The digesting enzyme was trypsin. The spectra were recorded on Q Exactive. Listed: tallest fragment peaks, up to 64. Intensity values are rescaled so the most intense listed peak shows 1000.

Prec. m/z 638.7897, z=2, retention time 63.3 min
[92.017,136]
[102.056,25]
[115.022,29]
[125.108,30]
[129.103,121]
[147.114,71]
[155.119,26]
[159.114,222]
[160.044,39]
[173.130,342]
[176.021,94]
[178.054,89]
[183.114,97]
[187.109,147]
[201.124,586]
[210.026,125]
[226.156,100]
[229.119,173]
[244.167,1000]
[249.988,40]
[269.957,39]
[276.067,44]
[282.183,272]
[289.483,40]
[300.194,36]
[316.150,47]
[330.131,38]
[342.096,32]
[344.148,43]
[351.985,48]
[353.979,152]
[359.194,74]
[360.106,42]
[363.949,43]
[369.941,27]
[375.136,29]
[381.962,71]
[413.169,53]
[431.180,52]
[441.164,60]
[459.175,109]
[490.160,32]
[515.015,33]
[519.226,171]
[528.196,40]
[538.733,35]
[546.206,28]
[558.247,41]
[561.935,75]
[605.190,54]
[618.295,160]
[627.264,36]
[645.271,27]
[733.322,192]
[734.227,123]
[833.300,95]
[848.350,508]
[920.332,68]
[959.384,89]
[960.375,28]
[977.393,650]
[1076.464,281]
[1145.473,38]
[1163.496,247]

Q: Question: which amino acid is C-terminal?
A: The residue is lysine (K).

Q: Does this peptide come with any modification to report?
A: Yes, the peptide bears carbamidomethylation on C8.

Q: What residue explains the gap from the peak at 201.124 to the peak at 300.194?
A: gap=99.070; residue=valine (V); residue mass=99.068

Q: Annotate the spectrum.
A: 147.11: y1 | 244.17: y2 | 359.19: y3 | 519.23: y4 | 618.30: y5 | 733.32: y6 | 848.35: y7 | 977.39: y8 | 1076.46: y9 | 538.73: y9²⁺ | 1163.50: y10 | 201.12: b2 | 300.19: b3 | 129.10: y1-H2O | 226.16: y2-H2O | 959.38: y8-H2O | 960.38: y8-NH3 | 183.11: b2-H2O | 282.18: b3-H2O | 173.13: a2 | 159.11: SV-CO internal | 187.11: SV internal | 229.12: VE internal | 276.07: C[Carbamidomethyl]D internal | 316.15: SVE internal | 330.13: DDV internal | 342.10: EDD-H2O internal | 344.15: VED internal | 360.11: EDD internal | 375.14: DVC[Carbamidomethyl] internal | 431.18: SVED internal | 459.18: VEDD internal | 490.16: DDVC[Carbamidomethyl] internal | 102.06: immonium E

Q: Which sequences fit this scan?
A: LSVEDDVC[Carbamidomethyl]DPK
Reliability: confident

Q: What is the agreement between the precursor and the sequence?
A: Calculated m/z: 638.7899; error: -0.3 ppm.

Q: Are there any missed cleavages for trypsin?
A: The peptide contains none.